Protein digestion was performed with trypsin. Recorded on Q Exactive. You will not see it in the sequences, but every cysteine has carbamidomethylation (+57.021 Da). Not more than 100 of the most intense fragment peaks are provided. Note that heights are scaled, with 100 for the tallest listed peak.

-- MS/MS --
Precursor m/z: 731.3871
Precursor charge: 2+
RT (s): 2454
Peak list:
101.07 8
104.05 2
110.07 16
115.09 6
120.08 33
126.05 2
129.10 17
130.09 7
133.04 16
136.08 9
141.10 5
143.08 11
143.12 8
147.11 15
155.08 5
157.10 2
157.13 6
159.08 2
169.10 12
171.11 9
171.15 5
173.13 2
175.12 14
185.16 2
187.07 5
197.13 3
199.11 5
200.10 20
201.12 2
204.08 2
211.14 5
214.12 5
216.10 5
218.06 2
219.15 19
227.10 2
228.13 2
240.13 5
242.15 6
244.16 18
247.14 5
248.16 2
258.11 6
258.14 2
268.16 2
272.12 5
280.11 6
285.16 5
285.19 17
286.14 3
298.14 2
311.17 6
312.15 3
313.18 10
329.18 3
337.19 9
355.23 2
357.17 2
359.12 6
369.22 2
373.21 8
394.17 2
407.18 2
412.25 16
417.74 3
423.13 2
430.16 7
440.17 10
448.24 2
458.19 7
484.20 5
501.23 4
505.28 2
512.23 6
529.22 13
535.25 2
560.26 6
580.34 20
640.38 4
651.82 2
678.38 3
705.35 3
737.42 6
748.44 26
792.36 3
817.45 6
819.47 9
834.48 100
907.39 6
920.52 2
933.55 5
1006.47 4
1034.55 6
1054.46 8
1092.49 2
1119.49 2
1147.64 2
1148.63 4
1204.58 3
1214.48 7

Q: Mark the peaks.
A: y1+ at 175.12, y6+ at 640.38, y7+ at 737.42, y7++ at 369.22, y8+ at 834.48, y8++ at 417.74, y9+ at 933.55, b2+ at 157.10, b3+ at 272.12, b5+ at 458.19, b6+ at 529.22, y8-NH3+ at 817.45, b5-H2O+ at 440.17, a2+ at 129.10, a6+ at 501.23, internal ADA at 258.11, internal AVP at 268.16, internal DAV at 286.14, internal ADAV at 357.17, internal GDAD at 359.12

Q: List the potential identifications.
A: VGDADAVPPPPLASR, near certain